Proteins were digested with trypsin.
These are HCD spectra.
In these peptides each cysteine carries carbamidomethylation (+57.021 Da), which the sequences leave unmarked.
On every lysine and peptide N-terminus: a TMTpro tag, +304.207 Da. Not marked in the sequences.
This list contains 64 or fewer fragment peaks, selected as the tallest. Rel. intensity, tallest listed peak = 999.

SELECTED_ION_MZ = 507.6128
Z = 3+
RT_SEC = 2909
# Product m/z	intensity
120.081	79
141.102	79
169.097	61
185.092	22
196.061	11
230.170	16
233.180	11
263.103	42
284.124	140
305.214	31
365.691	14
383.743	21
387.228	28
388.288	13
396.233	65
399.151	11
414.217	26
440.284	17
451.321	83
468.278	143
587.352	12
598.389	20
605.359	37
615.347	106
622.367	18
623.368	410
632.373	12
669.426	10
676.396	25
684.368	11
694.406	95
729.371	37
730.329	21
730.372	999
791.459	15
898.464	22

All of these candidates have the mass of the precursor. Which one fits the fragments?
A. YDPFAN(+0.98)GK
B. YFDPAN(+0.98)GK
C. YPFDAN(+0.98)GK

Choice B, YFDPAN(+0.98)GK. Matches (b and y ions) = 5 for A, 9 for B and 5 for C.

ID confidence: near certain, 98%
Fragment ions:
b3	730.372
y3	623.368
b1	468.278
DPA internal	284.124
b2	615.347
y4	694.406
y1	451.321
immonium F	120.081
PA-28 internal	141.102
y5^2+	396.233
PA internal	169.097
FD internal	263.103
y3-18	605.359
intact tag	305.214
y4-18	676.396
b5	898.464
a1	440.284
y5	791.459
a2	587.352
DPAN(+0.98) internal	399.151